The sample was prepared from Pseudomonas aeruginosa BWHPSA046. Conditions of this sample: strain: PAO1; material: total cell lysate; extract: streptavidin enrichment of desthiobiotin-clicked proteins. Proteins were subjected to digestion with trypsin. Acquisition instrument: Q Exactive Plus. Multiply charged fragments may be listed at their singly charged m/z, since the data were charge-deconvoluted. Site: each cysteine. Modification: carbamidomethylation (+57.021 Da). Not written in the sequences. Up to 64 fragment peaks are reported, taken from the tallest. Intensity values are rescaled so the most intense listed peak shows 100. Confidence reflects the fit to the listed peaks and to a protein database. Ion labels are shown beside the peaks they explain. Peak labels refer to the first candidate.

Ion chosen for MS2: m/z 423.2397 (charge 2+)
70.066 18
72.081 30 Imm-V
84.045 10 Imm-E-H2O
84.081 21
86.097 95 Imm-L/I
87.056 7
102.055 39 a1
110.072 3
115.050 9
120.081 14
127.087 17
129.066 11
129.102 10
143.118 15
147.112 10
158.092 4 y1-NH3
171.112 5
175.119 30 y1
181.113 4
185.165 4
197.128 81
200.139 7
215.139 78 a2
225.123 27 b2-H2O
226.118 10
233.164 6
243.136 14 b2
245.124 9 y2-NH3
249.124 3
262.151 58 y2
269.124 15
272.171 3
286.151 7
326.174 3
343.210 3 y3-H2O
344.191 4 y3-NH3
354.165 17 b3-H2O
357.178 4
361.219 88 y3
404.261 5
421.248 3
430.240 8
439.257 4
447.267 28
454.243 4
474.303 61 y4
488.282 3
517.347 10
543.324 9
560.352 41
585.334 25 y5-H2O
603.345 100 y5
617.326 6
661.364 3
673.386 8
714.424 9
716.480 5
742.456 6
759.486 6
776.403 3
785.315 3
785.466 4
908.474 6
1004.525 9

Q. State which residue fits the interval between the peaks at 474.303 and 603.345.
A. Peak-to-peak difference 129.042; matches glutamate (E), residue mass 129.043.

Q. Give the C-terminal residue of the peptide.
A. Residue: arginine (R).

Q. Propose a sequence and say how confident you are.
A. EIEIVSR (highly likely)

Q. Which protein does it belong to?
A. Oxygen-independent coproporphyrinogen III oxidase (hemN, P77915), residues 93 to 99.

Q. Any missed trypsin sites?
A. Missed cleavages: none.

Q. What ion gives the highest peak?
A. m/z: 603.345 | Ion: y5 | Description: the last 5 residues (EIVSR), charge 1+

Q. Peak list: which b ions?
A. b2.